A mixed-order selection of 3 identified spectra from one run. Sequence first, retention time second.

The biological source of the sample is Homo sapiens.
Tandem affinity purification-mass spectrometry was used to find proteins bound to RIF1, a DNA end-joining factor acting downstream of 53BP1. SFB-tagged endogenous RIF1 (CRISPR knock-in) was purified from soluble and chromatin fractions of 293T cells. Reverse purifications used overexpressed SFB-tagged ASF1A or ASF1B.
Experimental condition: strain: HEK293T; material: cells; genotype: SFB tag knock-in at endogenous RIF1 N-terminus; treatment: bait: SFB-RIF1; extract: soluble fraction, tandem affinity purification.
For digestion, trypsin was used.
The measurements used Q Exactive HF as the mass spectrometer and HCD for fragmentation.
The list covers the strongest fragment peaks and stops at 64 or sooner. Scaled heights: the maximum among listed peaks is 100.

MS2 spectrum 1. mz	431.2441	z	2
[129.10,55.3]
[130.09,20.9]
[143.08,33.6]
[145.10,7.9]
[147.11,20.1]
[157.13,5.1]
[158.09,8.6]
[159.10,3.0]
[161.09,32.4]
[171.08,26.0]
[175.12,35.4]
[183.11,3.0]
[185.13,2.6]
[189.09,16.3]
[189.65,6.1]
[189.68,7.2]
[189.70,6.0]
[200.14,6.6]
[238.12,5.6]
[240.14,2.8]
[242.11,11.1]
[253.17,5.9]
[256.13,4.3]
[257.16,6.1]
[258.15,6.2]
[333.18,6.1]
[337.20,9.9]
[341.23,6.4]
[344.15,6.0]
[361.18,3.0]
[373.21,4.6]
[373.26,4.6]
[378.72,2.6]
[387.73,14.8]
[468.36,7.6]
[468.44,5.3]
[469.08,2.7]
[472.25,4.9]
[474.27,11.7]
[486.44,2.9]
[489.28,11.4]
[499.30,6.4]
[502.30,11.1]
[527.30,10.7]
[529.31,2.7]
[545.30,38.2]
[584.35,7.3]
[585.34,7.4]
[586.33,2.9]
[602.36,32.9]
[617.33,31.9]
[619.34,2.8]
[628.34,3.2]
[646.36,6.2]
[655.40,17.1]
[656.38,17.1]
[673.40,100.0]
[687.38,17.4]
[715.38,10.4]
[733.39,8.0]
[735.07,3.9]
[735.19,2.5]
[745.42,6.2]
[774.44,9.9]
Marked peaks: 129.10 y(1)-H2O, 130.09 y(1)-NH3, 147.11 y(1), 157.13 AL-CO internal, 161.09 a(2), 171.08 b(2)-H2O, 185.13 AL internal, 189.09 b(2), 242.11 b(3)-H2O, 258.15 y(2)-H2O, 333.18 y(3), 337.20 y(6)^2+, 341.23 ALR internal, 378.72 y(7)-H2O^2+, 387.73 y(7)^2+, 472.25 y(4)-NH3, 489.28 y(4), 529.31 b(5), 584.35 y(5)-H2O, 585.34 y(5)-NH3, 586.33 b(6), 602.36 y(5), 656.38 y(6)-NH3, 673.40 y(6), 687.38 a(7), 715.38 b(7), 774.44 y(7)
Interpretation: STALRGEK
How sure: 99%
Eluted at 18.0 min

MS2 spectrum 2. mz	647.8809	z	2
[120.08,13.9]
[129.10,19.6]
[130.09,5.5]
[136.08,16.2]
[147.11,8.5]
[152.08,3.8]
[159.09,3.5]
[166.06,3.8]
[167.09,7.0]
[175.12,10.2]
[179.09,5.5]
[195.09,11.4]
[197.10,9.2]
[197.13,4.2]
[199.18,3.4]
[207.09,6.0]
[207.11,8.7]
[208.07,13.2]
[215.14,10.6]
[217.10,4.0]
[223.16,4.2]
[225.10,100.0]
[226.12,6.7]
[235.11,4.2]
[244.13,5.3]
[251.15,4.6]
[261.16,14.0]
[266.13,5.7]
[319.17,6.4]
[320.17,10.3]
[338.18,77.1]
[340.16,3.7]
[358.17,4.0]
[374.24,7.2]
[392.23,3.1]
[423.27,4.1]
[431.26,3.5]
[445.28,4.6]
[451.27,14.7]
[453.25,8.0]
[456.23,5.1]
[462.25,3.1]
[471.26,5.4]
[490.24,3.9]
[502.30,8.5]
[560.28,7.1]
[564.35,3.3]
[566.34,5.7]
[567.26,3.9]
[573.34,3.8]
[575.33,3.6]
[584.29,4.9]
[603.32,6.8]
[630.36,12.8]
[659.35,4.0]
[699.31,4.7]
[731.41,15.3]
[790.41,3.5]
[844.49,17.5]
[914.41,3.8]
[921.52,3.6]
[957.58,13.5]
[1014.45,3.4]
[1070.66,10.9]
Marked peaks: 129.10 y(1)-H2O, 130.09 y(1)-NH3, 147.11 y(1), 197.10 a(2), 197.13 LT-H2O internal, 207.09 b(2)-H2O, 215.14 LT internal, 223.16 HL-CO internal, 225.10 b(2), 244.13 y(2)-NH3, 251.15 HL internal, 261.16 y(2), 320.17 b(3)-H2O, 338.18 b(3), 374.24 y(3), 423.27 a(4), 445.28 y(4), 451.27 b(4), 502.30 y(5), 564.35 b(5), 573.34 y(6), 630.36 y(7), 731.41 y(8), 844.49 y(9), 921.52 b(10), 957.58 y(10), 1070.66 y(11)
Interpretation: SHLILTGAGALNK
How sure: 99%
Eluted at 43.0 min

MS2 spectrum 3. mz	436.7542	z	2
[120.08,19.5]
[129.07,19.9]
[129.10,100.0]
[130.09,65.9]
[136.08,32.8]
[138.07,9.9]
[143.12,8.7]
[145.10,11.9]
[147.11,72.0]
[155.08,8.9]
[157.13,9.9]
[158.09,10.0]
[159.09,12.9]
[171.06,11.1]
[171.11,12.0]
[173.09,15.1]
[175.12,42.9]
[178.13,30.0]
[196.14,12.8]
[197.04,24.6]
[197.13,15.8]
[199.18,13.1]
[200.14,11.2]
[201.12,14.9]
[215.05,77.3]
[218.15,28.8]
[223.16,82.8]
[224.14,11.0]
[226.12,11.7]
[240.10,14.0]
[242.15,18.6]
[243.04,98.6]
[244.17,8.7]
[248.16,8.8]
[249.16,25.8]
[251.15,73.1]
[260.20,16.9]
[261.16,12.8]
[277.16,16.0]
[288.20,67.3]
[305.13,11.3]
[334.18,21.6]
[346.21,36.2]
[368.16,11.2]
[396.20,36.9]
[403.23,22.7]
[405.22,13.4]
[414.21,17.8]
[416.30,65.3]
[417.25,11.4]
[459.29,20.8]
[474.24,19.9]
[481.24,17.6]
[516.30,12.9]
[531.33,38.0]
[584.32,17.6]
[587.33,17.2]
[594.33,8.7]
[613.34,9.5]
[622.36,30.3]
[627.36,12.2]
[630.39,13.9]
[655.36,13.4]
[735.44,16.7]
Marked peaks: 129.10 y(1)-H2O, 130.09 y(1)-NH3, 136.08 Imm-Y, 147.11 y(1), 200.14 y(2)-H2O, 201.12 y(2)-NH3, 218.15 y(2), 223.16 a(2), 242.15 LGA internal, 251.15 b(2), 334.18 YLG internal, 346.21 y(4), 396.20 b(3)-H2O, 405.22 YLGA internal, 414.21 b(3), 459.29 y(5), 584.32 b(5), 622.36 y(6), 627.36 a(6), 655.36 b(6), 735.44 y(7)
Interpretation: HLYLGAAK
How sure: 99%
Eluted at 39.5 min